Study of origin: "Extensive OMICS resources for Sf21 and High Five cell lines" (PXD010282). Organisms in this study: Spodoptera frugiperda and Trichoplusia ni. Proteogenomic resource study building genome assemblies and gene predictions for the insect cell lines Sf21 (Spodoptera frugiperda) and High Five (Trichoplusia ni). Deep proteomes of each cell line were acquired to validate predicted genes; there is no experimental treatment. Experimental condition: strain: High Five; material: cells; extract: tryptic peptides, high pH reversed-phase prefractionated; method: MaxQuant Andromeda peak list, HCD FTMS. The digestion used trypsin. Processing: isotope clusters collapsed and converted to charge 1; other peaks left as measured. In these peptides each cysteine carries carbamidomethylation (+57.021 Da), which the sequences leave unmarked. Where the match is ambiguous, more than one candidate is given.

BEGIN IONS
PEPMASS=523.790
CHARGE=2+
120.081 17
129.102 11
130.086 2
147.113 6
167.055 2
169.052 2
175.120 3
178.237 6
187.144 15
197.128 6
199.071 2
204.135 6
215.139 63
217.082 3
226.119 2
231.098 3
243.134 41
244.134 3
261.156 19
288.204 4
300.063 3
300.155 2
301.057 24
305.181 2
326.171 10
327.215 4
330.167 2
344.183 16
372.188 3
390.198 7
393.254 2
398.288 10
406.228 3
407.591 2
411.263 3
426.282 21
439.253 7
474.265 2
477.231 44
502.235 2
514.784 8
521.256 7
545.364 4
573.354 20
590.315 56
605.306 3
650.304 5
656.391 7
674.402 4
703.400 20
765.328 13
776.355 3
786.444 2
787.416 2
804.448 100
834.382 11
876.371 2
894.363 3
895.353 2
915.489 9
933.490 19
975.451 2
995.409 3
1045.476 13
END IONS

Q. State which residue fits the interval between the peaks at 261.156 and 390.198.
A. The separation is 129.042, consistent with glutamate (E) at residue mass 129.043.

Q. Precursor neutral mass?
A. Neutral mass = 2 × (m/z − 1.00728) = 1045.565 Da.

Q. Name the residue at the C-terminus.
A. Lysine, symbol K.

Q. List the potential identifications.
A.
1) LETIISENK, probability 99%

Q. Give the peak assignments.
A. [(129.102, "y1-H2O"), (130.086, "y1-NH3"), (147.113, "y1"), (199.071, "internal SE-H2O"), (215.139, "a2"), (217.082, "internal SE"), (231.098, "internal ET"), (243.134, "b2"), (261.156, "y2"), (326.171, "b3-H2O"), (330.167, "internal ISE"), (344.183, "b3"), (372.188, "y3-H2O"), (390.198, "y3"), (439.253, "b4-H2O"), (477.231, "y4"), (514.784, "parent-H2O++"), (590.315, "y5"), (703.400, "y6"), (786.444, "y7-H2O"), (787.416, "y7-NH3"), (804.448, "y7"), (915.489, "y8-H2O"), (933.490, "y8")]

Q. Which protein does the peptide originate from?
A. Thioredoxin, mitochondrial (LOC113496825, A0A7E5VUG8, Trichoplusia ni), residues 75 to 83.

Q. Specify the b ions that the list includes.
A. b2 and b3.